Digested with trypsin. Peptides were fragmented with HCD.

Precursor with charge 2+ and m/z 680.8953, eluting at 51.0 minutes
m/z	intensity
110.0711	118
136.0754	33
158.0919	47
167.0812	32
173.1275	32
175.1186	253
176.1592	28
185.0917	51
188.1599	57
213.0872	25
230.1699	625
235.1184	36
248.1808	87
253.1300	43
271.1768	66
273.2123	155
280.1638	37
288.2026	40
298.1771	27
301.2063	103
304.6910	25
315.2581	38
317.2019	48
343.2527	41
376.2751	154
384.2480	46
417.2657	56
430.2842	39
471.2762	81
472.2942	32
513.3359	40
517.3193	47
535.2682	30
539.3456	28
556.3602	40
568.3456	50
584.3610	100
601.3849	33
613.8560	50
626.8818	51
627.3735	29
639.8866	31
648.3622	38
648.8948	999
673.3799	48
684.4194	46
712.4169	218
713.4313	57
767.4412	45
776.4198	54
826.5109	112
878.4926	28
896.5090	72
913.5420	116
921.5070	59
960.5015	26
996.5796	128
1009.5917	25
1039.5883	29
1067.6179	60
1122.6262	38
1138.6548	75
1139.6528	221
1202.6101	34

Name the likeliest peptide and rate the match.
(tmt)-AM(ox)SLQPSILR
P(correct): 99%

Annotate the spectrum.
ion	m/z
y1-NH3	158.0919
y1	175.1186
intact tag	230.1699
y2-NH3	271.1768
a1	273.2123
PSI-H2O internal	280.1638
y2	288.2026
PSI internal	298.1771
b1	301.2063
b3-CH4SO	471.2762
b3	535.2682
y5-NH3	568.3456
b4-CH4SO	584.3610
b4	648.3622
p-CH4SO 2+	648.8948
b5-CH4SO	712.4169
y6	713.4313
b5	776.4198
y7	826.5109
y8-NH3	896.5090
y8	913.5420
b7	960.5015
y9-CH4SO	996.5796
b8-CH4SO	1009.5917

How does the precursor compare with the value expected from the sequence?
The calculated m/z is 680.8946, so the error is +1.0 ppm.

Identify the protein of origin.
DNA polymerase delta subunit 2 (Pold2, O35654, Mus musculus), residues 100 to 109.

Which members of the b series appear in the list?
b1, b3, b4, b5 and b7.